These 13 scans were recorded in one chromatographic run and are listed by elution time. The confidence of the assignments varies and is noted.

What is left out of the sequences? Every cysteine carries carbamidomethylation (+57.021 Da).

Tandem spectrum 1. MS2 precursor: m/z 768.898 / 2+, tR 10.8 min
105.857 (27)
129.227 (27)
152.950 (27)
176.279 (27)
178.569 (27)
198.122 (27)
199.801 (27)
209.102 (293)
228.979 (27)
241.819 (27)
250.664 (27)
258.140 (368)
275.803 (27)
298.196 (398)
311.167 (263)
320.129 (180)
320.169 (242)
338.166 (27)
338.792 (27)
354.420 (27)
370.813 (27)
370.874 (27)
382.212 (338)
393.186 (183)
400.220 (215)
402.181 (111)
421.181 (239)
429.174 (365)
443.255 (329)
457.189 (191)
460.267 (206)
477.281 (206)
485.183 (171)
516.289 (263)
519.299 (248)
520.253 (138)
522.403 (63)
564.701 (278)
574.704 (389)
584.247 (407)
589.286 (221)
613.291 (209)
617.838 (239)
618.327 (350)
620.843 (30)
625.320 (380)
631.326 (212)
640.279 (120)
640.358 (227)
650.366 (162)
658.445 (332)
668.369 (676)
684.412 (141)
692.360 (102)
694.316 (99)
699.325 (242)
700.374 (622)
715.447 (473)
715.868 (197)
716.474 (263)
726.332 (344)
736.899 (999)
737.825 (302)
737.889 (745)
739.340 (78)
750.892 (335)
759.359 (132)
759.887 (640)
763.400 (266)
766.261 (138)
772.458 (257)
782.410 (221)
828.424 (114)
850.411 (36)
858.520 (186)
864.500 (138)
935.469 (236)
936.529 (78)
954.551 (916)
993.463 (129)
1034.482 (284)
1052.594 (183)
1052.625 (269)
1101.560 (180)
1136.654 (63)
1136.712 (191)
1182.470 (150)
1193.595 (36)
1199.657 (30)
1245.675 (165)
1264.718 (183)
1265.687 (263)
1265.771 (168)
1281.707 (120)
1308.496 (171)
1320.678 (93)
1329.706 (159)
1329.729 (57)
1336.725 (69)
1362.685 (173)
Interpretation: HAEM[Oxidation]VHTGLKLER (secure)
Matched intensity: 28%
Taxon: Mus musculus
Observed mass: 1535.781 Da
Order not shown by the fragments: H6-T7, G8-E12
Annotated peaks: 209.102 is b2, 400.220 is y3-NH3, 421.181 is b4-CH4SO, 457.189 is a4, 477.281 is y8^2, 485.183 is b4, 520.253 is b5-CH4SO, 584.247 is b5, 668.369 is y12-CH4SO^2, 700.374 is y12^2, 715.447 is y6, 736.899 is parent-CH4SO^2, 759.887 is parent-H2O^2, 936.529 is y8-NH3, 1052.625 is y9, 1199.657 is y10, 1362.685 is b12

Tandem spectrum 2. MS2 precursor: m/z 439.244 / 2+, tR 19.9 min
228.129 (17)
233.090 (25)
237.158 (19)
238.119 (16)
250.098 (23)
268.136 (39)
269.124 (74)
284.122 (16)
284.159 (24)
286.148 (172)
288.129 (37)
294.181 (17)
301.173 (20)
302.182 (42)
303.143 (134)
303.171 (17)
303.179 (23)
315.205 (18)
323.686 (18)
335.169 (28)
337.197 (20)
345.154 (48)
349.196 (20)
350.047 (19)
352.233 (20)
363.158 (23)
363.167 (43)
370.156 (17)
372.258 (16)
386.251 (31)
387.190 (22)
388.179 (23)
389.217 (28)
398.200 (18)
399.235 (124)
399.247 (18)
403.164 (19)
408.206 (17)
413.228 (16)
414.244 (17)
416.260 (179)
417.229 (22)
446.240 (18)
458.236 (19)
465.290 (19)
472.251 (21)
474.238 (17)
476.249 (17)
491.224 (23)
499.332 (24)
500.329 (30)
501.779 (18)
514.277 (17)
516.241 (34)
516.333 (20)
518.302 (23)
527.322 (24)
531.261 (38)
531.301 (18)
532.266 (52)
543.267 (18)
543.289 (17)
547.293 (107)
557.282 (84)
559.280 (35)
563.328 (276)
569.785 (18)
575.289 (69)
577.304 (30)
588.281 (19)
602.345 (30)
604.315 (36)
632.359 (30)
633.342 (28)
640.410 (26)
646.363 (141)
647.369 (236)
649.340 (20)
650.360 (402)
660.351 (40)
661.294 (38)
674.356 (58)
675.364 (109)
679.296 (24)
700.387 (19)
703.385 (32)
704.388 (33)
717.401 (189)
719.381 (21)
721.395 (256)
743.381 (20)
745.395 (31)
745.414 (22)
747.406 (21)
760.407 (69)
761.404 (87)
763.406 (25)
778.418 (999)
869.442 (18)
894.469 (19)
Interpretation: VGASFLQR (secure)
Matched intensity: 45%
Taxon: Mus musculus
Observed mass: 876.473 Da
Order not shown by the fragments: Q7-R8
Annotated peaks: 286.148 is y2-NH3, 303.179 is y2, 363.167 is internal-GASF, 389.217 is internal-FLQ, 399.235 is y3-NH3, 416.260 is y3, 476.249 is internal-SFLQ, 563.328 is y4, 650.360 is y5, 721.395 is y6, 760.407 is y7-H2O, 778.418 is y7

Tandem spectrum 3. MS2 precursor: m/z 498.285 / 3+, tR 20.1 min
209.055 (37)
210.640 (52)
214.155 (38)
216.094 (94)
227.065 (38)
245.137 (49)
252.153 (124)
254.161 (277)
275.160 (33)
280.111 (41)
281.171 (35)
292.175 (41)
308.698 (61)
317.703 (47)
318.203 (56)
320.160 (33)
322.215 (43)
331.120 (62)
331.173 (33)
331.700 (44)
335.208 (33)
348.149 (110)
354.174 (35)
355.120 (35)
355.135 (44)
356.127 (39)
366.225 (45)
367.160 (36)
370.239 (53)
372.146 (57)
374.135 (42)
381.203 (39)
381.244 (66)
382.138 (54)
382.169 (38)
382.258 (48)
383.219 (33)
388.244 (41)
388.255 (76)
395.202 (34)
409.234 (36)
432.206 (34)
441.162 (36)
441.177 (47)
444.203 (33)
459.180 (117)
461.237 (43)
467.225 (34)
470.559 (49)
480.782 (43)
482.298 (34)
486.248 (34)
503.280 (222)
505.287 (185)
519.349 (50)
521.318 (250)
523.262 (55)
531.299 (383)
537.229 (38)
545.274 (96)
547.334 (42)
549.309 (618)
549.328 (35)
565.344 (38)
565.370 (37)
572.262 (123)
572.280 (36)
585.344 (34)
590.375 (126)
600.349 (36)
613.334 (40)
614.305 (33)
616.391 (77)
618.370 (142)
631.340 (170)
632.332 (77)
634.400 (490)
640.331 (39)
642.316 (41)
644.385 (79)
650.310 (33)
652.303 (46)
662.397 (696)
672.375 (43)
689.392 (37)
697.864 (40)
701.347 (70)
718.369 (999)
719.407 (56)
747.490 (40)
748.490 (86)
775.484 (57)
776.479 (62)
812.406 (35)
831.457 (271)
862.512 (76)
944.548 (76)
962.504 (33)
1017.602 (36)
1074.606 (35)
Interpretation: none found
Observed mass: 1491.833 Da

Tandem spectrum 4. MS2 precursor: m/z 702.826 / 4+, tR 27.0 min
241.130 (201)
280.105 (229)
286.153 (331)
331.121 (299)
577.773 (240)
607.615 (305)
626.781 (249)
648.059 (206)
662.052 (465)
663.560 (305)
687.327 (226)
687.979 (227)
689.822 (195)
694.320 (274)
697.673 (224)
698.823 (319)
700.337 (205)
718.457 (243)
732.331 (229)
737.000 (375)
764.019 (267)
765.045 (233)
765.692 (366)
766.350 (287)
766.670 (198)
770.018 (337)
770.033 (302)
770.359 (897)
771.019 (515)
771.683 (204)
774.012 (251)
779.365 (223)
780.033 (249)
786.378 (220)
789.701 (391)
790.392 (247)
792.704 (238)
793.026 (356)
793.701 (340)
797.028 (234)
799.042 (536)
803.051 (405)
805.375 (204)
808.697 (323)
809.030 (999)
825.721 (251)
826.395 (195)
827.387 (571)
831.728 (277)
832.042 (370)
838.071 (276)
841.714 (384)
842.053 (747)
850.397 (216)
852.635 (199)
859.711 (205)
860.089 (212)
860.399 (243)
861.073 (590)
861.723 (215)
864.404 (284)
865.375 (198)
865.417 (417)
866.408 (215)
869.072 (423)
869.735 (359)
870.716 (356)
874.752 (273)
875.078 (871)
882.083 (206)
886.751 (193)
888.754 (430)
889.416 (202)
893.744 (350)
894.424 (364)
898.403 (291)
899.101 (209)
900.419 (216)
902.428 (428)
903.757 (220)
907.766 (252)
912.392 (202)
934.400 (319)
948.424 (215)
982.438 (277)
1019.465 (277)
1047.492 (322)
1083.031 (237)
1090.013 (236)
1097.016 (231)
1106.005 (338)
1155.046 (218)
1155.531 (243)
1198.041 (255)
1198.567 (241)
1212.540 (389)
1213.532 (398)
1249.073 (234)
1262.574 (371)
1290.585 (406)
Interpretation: no reliable match
Observed mass: 2807.275 Da

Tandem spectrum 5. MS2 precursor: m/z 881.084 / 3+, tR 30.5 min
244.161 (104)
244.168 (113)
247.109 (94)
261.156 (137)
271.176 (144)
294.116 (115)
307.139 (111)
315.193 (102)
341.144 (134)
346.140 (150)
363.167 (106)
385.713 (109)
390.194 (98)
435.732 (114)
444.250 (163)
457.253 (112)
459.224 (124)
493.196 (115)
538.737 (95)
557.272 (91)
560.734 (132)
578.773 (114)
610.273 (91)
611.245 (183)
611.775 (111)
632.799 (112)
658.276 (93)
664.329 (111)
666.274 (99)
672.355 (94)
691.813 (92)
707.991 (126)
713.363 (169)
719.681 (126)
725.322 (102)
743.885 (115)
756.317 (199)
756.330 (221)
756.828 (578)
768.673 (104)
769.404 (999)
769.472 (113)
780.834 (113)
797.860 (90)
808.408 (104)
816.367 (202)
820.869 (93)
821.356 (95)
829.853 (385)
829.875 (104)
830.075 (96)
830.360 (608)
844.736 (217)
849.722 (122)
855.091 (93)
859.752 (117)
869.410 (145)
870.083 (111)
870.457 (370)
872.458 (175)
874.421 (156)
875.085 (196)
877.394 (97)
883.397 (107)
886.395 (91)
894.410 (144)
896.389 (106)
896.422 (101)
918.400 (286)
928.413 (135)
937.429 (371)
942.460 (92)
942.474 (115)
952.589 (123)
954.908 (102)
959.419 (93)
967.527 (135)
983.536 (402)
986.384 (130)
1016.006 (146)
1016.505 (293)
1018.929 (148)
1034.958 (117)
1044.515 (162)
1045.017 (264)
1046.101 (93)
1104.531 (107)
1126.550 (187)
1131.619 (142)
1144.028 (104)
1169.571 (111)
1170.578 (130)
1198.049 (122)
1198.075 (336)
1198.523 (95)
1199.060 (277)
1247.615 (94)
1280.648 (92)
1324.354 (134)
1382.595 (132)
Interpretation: no confident match
Observed mass: 2640.230 Da

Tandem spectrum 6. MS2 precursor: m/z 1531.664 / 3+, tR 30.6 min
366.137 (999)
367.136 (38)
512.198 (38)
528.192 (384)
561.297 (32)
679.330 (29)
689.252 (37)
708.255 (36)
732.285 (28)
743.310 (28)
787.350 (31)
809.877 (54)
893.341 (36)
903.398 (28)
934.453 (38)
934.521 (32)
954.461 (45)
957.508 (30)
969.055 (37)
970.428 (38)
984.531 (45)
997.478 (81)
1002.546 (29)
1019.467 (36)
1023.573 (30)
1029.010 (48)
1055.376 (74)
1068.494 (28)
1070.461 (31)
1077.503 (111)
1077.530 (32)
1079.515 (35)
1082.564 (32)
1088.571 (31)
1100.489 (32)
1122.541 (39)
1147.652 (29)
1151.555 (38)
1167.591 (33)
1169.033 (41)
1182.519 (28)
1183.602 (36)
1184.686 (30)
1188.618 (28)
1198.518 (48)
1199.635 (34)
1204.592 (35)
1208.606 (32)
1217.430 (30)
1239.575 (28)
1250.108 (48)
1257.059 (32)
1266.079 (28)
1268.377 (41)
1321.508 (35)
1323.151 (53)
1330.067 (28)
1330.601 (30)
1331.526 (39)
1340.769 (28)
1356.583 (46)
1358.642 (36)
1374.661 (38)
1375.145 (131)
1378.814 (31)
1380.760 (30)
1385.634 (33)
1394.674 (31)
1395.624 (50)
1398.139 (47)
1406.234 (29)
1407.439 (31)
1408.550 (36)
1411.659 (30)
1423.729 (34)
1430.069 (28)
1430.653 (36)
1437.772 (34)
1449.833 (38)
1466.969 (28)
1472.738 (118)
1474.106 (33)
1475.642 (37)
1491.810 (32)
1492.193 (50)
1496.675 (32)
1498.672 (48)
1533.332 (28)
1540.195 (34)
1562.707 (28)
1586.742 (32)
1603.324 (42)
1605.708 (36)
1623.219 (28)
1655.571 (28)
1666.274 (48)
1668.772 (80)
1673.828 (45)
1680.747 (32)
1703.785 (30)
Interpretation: none found
Observed mass: 4591.970 Da

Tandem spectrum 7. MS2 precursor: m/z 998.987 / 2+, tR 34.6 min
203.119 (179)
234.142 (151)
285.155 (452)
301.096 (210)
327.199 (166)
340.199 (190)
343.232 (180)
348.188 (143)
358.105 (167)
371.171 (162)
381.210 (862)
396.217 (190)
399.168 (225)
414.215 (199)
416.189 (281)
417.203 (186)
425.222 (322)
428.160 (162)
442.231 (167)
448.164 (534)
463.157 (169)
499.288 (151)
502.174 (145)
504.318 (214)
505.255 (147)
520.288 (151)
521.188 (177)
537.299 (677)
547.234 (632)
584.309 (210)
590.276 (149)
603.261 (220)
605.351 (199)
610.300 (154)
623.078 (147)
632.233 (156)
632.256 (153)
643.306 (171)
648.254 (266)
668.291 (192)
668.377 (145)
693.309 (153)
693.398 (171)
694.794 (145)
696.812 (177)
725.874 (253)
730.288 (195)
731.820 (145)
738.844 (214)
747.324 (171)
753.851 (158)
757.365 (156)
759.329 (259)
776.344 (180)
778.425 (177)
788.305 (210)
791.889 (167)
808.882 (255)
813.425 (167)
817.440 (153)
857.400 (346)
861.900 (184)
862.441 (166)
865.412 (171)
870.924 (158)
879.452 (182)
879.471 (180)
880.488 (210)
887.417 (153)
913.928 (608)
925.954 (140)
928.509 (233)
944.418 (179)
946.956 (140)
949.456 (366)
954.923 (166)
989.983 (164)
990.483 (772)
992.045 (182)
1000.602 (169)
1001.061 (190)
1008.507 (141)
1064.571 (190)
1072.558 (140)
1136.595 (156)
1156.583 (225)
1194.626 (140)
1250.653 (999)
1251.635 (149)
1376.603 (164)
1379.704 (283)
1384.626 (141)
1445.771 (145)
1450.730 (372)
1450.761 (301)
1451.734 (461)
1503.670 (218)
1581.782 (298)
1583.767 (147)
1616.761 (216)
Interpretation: VANMMAEGGKEWAQIFSK (secure)
Matched intensity: 41%
Taxon: Mus musculus
Observed mass: 1995.959 Da
Order not shown by the fragments: A13-Q14, S17-K18
Annotated peaks: 234.142 is y2, 285.155 is b3, 381.210 is y3, 399.168 is b4-NH3, 416.189 is b4, 448.164 is internal-ANMM, 547.234 is b5, 693.398 is y6, 725.874 is y13^2, 730.288 is b7-NH3, 747.324 is b7, 808.882 is b15^2, 862.441 is y7-NH3, 879.471 is y7, 913.928 is y16^2, 949.456 is y17^2, 989.983 is parent-H2O^2, 990.483 is parent-NH3^2, 1008.507 is y8, 1136.595 is y9, 1250.653 is y11, 1379.704 is y12, 1450.730 is y13, 1451.734 is y13 iso1, 1503.670 is b14, 1581.782 is y14, 1616.761 is b15

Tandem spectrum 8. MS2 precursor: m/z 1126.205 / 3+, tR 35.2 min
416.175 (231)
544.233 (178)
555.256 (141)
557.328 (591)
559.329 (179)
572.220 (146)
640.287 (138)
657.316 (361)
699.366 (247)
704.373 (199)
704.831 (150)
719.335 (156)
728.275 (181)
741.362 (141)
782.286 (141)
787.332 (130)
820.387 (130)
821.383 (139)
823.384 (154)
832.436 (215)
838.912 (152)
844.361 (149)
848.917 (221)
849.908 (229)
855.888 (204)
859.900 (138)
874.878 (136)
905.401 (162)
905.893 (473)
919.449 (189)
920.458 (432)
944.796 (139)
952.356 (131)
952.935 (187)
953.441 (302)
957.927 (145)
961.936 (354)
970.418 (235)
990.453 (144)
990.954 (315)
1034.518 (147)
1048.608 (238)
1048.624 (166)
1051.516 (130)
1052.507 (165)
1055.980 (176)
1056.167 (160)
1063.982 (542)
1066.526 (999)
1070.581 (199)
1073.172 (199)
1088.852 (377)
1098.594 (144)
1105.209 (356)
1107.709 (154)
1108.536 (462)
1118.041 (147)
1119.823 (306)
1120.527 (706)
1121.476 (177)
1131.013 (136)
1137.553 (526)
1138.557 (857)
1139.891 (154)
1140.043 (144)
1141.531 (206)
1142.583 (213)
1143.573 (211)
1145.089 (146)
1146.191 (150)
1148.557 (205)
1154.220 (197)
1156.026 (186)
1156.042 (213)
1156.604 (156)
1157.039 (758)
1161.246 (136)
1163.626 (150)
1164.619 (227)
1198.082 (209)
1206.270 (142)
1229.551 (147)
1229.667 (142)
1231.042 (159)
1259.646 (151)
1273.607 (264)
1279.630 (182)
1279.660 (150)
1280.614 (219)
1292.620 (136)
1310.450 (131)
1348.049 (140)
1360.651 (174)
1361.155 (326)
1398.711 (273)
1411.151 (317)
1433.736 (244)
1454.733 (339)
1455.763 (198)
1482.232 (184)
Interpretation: TGQEQIYYVGHSQGCTIGFIAFSQM[Oxidation]PELAK (probable)
Matched intensity: 33%
Taxon: Mus musculus
Observed mass: 3375.593 Da
Order not shown by the fragments: T1-E4, Y8-T16, P26-K30
Annotated peaks: 416.175 is b4, 544.233 is b5, 557.328 is y5, 640.287 is b6-NH3, 657.316 is b6, 699.366 is y12^2, 704.373 is y6, 820.387 is b7, 832.436 is y7, 905.401 is b16^2, 919.449 is y8, 952.935 is b17-H2O^2, 953.441 is b17-NH3^2, 961.936 is b17^2, 990.453 is b18^2, 990.954 is b18^2 iso1, 1063.982 is b19^2, 1066.526 is y9, 1120.527 is b20^2, 1137.553 is y10, 1156.042 is b21^2, 1360.651 is y24^2, 1361.155 is y24^2 iso1, 1454.733 is y13

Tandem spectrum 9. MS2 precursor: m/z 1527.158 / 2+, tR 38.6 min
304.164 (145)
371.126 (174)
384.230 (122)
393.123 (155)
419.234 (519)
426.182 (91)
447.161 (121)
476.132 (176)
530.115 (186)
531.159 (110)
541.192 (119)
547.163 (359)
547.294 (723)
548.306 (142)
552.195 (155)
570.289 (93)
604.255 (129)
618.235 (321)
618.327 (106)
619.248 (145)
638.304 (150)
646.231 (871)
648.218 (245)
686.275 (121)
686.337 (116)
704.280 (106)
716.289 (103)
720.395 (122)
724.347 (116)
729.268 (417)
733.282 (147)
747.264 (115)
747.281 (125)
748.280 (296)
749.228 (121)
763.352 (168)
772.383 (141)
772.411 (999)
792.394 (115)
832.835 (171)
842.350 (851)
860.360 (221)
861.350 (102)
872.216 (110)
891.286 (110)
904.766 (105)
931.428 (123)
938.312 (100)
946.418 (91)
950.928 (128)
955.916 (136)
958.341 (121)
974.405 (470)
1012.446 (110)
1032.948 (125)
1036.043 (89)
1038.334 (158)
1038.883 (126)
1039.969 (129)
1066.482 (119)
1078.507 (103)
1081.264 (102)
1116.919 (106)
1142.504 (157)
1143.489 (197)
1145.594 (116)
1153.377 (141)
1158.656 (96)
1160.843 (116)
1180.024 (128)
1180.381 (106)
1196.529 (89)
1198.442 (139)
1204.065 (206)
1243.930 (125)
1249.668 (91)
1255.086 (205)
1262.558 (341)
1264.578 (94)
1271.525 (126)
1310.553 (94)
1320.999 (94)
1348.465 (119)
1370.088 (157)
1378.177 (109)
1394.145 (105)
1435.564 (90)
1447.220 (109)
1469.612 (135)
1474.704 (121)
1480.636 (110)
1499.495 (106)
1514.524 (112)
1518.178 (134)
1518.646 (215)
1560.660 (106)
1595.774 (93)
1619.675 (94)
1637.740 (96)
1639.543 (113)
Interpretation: QCMGAVTLNPAADSFDISCNEPGAQPFR (probable)
Matched intensity: 21%
Taxon: Mus musculus
Observed mass: 3052.301 Da
Order not shown by the fragments: Q1-V6, T7-N9, P10-A11, A12-S14, F15-I17, S18-E21, P22-G23, P26-R28
Annotated peaks: 419.234 is y3, 531.159 is b5-NH3, 547.294 is y4, 618.327 is y5, 772.411 is y7, 955.916 is y17^2, 1039.969 is y19^2, 1204.065 is y22^2, 1262.558 is y11, 1518.178 is parent-H2O^2, 1518.646 is parent-NH3^2, 1637.740 is y14

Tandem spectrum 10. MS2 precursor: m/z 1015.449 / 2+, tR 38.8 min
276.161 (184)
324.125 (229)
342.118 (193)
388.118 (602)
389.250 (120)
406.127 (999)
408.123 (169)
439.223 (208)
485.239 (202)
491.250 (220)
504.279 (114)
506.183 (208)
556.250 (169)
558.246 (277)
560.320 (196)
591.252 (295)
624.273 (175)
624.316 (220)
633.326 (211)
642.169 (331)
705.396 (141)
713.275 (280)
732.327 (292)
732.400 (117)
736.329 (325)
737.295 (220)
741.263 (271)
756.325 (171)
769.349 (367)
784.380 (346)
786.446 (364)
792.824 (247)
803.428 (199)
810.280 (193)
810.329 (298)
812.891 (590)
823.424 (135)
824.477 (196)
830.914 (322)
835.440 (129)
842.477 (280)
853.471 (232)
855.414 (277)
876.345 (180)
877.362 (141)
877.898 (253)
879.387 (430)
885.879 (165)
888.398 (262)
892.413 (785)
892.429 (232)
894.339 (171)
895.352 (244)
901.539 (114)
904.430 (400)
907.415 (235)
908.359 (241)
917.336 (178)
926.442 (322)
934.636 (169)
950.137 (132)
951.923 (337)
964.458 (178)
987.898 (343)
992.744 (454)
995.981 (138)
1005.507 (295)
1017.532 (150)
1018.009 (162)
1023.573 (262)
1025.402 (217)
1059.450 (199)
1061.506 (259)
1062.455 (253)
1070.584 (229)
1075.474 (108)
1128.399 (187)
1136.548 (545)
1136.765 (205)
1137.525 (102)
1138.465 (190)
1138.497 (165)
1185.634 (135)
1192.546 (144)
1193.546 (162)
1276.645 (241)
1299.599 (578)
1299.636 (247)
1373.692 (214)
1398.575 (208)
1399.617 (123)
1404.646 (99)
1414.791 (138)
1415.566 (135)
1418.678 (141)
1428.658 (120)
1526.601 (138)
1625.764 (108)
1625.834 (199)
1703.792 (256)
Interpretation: EEM[Oxidation]PVEYMLEMQDITR (secure)
Matched intensity: 27%
Taxon: Mus musculus
Observed mass: 2028.883 Da
Order not shown by the fragments: E1-M3, P4-V5, E10-M11, T15-R16
Annotated peaks: 276.161 is y2, 388.118 is b3-H2O, 389.250 is y3, 406.127 is b3, 504.279 is y4, 713.275 is b6-H2O, 812.891 is y13^2, 876.345 is b7-H2O, 877.898 is y14-NH3^2, 892.413 is y7, 894.339 is b7, 1005.507 is y8, 1025.402 is b8, 1136.548 is y9, 1138.465 is b9, 1299.599 is y10, 1398.575 is b11, 1428.658 is y11, 1526.601 is b12

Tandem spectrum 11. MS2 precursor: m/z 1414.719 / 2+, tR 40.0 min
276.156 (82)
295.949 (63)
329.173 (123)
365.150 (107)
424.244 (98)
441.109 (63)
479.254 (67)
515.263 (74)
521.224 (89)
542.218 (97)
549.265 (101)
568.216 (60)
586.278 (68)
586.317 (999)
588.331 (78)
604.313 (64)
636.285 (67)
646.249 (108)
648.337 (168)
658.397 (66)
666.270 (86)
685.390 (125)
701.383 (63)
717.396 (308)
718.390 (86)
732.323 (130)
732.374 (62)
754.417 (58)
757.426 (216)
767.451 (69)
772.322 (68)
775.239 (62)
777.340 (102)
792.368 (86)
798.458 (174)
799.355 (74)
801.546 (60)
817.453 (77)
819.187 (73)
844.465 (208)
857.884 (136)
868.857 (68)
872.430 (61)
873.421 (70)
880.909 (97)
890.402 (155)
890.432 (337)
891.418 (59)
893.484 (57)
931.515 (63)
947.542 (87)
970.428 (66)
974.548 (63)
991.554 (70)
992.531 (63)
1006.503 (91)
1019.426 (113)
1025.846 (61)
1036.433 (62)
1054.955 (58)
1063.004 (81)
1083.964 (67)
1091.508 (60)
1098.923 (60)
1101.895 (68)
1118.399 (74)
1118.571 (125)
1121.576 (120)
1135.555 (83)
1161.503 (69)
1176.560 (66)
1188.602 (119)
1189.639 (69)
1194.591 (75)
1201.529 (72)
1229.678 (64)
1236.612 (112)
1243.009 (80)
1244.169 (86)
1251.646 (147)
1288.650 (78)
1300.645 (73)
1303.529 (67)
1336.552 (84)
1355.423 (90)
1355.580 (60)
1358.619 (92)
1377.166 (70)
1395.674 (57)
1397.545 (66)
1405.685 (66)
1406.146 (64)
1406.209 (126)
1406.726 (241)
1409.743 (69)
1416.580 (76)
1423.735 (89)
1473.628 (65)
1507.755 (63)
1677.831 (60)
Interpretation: ASAVLGFAVGTCTGIYAAQAYAVPNVEK (probable)
Matched intensity: 23%
Taxon: Mus musculus
Observed mass: 2827.423 Da
Order not shown by the fragments: A1-A8, V9-T11, C12-I15, Y16-A17, Q19-A22, P24-V26, E27-K28
Annotated peaks: 276.156 is y2, 586.317 is y5, 685.390 is y6, 717.396 is b8, 798.458 is b9-H2O, 974.548 is b11, 1118.571 is y10, 1189.639 is y11, 1405.685 is parent-H2O^2, 1406.209 is parent-NH3^2, 1423.735 is y13, 1677.831 is y16-NH3

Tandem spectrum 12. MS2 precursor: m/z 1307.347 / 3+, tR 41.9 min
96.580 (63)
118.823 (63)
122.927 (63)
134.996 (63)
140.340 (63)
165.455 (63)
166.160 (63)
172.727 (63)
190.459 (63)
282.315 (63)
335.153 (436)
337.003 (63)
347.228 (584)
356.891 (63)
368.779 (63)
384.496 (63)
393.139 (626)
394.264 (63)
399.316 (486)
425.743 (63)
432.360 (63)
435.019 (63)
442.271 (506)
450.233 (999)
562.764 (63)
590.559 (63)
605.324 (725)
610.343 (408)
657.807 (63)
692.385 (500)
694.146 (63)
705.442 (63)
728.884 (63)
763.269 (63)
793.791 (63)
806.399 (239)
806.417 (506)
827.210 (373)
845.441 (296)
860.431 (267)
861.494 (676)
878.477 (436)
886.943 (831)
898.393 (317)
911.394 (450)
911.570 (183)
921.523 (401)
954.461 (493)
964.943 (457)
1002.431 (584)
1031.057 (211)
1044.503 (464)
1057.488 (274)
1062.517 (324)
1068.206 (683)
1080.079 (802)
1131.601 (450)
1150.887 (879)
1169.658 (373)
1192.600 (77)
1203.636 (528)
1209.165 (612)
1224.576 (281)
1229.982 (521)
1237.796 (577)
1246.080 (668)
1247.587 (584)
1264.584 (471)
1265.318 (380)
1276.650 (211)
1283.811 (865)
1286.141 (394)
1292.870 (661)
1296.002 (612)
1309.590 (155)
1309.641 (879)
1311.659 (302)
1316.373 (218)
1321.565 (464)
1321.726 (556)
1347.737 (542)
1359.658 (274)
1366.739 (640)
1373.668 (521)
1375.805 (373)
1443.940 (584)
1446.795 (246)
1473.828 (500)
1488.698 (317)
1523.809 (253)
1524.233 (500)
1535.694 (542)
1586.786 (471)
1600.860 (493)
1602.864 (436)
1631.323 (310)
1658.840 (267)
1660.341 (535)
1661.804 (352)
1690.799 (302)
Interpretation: SLLQYGGSANAESVQGVTPLHLAAQEGHTEMVALLLSK (uncertain)
Observed mass: 3919.019 Da
Annotated peaks: 347.228 is y3, 442.271 is b4, 605.324 is b5, 806.399 is b8, 1031.057 is y19^2, 1044.503 is b11-H2O, 1062.517 is b11, 1311.659 is b26^2, 1321.726 is y25^2, 1359.658 is b14-H2O, 1488.698 is b15-NH3, 1661.804 is b17

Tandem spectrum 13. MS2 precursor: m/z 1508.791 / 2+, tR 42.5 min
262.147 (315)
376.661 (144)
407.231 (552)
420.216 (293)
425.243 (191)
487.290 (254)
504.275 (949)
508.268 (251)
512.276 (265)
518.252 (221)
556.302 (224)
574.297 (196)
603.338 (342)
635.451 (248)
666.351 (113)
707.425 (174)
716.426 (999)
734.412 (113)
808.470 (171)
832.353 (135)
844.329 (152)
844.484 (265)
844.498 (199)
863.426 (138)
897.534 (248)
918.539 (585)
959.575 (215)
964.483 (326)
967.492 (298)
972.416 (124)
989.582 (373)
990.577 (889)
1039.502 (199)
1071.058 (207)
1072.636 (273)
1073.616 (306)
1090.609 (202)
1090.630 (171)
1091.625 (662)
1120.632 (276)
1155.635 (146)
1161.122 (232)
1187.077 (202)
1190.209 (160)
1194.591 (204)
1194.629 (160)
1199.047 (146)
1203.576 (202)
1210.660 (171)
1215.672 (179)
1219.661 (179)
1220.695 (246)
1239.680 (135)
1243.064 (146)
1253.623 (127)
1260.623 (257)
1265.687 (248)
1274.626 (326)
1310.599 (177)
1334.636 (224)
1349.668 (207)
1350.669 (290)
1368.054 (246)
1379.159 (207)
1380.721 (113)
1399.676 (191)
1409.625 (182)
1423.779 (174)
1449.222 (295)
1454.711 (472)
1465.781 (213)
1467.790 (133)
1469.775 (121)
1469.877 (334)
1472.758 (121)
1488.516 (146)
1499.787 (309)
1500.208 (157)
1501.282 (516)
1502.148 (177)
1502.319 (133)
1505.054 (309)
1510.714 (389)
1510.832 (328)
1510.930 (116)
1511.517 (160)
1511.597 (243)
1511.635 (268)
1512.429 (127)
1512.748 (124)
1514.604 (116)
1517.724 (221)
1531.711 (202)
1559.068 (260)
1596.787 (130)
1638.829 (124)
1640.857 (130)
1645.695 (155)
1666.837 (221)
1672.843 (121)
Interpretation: VVHAVEVALATFNAESNGSYLQLVEISR (probable)
Matched intensity: 22%
Taxon: Bos taurus
Observed mass: 3015.567 Da
Order not shown by the fragments: V1-V7, A8-L9, F12-E15, N17-S19, Y20-L21, E25-I26, S27-R28
Annotated peaks: 262.147 is y2, 504.275 is y4, 603.338 is y5, 716.426 is y6, 734.412 is b7, 844.484 is y7, 918.539 is b9, 989.582 is b10, 1072.636 is b11-H2O, 1090.630 is b11, 1120.632 is y9, 1219.661 is b12-H2O, 1465.781 is y13, 1499.787 is parent-H2O^2, 1638.829 is b16

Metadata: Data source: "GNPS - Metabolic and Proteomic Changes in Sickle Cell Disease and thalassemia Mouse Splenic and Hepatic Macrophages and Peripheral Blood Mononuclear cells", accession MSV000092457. Organism: Mus musculus. Recorded for this sample: material: spleen macrophages; health: beta-thalassemia; genotype: Hbbth3/+ (heterozygous beta1/beta2 globin deletion). Proteins were digested with trypsin. Tandem mass spectra were obtained on timsTOF Pro 2.